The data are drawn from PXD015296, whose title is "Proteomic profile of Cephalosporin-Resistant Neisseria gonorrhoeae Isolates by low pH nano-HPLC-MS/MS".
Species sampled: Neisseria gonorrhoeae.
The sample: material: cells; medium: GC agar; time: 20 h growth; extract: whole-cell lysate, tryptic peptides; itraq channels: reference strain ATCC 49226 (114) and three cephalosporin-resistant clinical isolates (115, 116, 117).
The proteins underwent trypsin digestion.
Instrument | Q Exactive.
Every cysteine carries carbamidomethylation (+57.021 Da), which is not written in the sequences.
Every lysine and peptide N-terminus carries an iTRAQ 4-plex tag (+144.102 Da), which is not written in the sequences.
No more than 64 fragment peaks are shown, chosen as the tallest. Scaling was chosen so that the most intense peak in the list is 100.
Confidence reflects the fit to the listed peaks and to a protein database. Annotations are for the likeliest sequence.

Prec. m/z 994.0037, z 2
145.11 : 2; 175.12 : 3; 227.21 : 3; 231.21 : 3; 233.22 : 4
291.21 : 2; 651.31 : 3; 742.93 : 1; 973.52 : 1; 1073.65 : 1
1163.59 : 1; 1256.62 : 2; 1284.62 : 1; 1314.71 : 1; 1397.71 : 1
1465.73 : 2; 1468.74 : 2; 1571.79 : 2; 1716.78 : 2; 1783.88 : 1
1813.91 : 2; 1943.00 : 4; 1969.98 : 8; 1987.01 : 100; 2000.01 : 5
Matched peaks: y(1) = 175.12; y(13) = 1465.73; b(4) = 651.31; b(10) = 1284.62; b(11) = 1397.71; b(12) = 1468.74; a(10) = 1256.62; p = 1987.01; cleaved tag = 145.11
Assignment: FTEEIAGLQEIAMVNR with a sodium ion in place of a proton (+21.982 Da); the site is not settled, probability 40%; anything else, probability 60%
Neutral mass: 1985.993 Da